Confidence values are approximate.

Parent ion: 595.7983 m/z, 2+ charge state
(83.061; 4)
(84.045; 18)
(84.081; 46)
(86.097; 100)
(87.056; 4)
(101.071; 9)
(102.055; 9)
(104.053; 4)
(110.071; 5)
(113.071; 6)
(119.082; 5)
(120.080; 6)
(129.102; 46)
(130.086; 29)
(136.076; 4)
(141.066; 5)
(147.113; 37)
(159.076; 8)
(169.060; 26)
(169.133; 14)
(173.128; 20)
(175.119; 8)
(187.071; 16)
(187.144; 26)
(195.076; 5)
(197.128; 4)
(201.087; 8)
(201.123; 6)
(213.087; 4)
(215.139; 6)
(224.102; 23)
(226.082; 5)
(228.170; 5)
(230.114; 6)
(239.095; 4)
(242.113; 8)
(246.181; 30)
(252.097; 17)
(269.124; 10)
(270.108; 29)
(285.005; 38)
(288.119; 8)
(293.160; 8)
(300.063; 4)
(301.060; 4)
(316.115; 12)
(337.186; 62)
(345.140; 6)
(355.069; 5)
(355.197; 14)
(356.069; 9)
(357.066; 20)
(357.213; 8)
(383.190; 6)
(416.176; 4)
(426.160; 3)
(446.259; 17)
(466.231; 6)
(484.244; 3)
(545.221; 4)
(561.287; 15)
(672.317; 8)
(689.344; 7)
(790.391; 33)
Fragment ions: 147.11 [y1 +K], 246.18 [y2 +V], 446.26 [y4 +AE], 561.29 [y5 +D], 689.34 [y6 +Q], 790.39 [y7 +T], 187.07 [b2 +EG], 288.12 [b3 +T], 129.10 [y1-H2O], 130.09 [y1-NH3], 228.17 [y2-H2O], 357.21 [y3-H2O], 672.32 [y6-NH3], 169.06 [b2-H2O], 270.11 [b3-H2O], 383.19 [b4-H2O], 484.24 [b5-H2O], 102.06 [a1], 159.08 [a2], 187.14 [int TI-CO], 197.13 [int TI-H2O], 201.09 [int AE], 215.14 [int TI], 230.11 [int TQ], 316.12 [int DAE], 345.14 [int TQD], 416.18 [int TQDA], 84.05 [immonium E-H2O], 84.08 [immonium K-NH3], 86.10 [immonium L/I], 101.07 [immonium Q]
Suggested sequence: EGTITQDAEVK
Match confidence: 0.99
Modifications: none
Chemical formula: C49H83N13O21
Calculated monoisotopic mass: 1189.5826 Da
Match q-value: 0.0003
From protein: MOSC domain protein (BG04_438, A0A0B6AIB4)
Position in protein: 153-163
Protein's organism: Priestia megaterium
Neutral mass: 1189.582 Da

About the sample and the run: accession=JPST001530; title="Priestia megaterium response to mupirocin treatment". Taxon: Priestia megaterium NBRC 15308 = ATCC 14581. Sample details: strain: NBRC 15308 (ATCC 14581). The digest was prepared with trypsin. MS used: Q Exactive.